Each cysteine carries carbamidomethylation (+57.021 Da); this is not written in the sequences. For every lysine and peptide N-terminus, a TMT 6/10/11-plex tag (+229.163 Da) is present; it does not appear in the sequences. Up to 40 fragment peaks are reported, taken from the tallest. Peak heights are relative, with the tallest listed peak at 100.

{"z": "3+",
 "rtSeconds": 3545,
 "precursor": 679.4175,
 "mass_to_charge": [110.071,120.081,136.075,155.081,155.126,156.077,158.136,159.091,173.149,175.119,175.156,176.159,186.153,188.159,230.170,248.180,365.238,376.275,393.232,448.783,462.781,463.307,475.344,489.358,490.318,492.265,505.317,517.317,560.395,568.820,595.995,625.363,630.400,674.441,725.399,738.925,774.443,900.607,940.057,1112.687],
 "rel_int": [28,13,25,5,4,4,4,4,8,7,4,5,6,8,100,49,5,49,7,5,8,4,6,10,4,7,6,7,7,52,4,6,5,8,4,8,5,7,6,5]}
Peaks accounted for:
cleaved tag	230.170
b(6)++	568.820
y(1)+	376.275
immonium Y	136.075
y(2)+	489.358
b(9)++	738.925
y(4)+	674.441
b(4)++	462.781
b(1)+	393.232
y(3)+	560.395
y(6)+	900.607
b(7)++	625.363
b(10)++	774.443
a(1)+	365.238
y(8)+	1112.687
Hits: {"YSSKPDILNAIK": 0.99}
Modified residues: only the fixed ones; Calculated mass: 2035.2286 Da; Precursor mass error: +1.0 ppm; Explained intensity: 59%; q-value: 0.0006; Residues whose order the peaks leave open: S2-K4, P5-D6

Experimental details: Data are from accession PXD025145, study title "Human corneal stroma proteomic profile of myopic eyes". The material is from Homo sapiens. Experimental condition: run type: fraction series; material: corneal stroma tissue (surgical lenticule); clinical group: myopia; tmt channels: low myopia (3 pools) and high myopia (3 pools); fraction: fraction 14. Proteins were digested with trypsin. Mass spectrometer Q Exactive, fragmentation HCD.